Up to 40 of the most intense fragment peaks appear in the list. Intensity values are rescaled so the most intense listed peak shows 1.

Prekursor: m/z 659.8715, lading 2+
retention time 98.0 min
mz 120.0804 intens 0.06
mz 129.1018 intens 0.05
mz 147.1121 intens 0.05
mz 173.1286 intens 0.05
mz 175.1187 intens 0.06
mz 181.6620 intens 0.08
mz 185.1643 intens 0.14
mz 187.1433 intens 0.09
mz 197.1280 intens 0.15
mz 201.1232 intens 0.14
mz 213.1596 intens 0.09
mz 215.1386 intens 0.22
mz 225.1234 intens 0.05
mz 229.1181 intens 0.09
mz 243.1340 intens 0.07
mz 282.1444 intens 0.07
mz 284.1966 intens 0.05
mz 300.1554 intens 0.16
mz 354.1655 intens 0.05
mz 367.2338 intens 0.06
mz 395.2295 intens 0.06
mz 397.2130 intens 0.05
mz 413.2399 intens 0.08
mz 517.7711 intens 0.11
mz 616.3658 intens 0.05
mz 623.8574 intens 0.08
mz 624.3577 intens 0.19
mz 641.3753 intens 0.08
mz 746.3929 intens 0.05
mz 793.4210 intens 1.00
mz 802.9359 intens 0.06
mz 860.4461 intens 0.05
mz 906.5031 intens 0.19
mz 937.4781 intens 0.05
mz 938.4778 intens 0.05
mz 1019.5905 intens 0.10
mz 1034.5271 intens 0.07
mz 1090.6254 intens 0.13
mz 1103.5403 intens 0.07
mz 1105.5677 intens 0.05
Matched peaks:
* 120.0804 = imm F
* 175.1187 = y1+
* 201.1232 = a2+
* 229.1181 = b2+
* 282.1444 = b3-H2O+
* 284.1966 = internal VAL
* 300.1554 = b3+
* 395.2295 = b4-H2O+
* 397.2130 = y7++
* 413.2399 = b4+
* 793.4210 = y7+
* 906.5031 = y8+
* 1019.5905 = y9+
* 1090.6254 = y10+
Likeliest peptide: EVALLPFTSSVR [0.90]
Chemical formula: C60H99N15O18
Theoretical neutral mass: 1317.7293 Da
Bonds covered: 5 of 11
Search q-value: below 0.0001
Source protein: Small ribosomal subunit protein bS18A (rpsR1, P9WH49)
Taxon: Mycobacterium tuberculosis

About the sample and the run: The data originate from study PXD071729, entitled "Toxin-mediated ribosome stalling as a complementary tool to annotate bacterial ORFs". The biological source of the sample is Mycobacterium tuberculosis H37Rv. Enzyme: trypsin. Data acquired on Orbitrap Eclipse.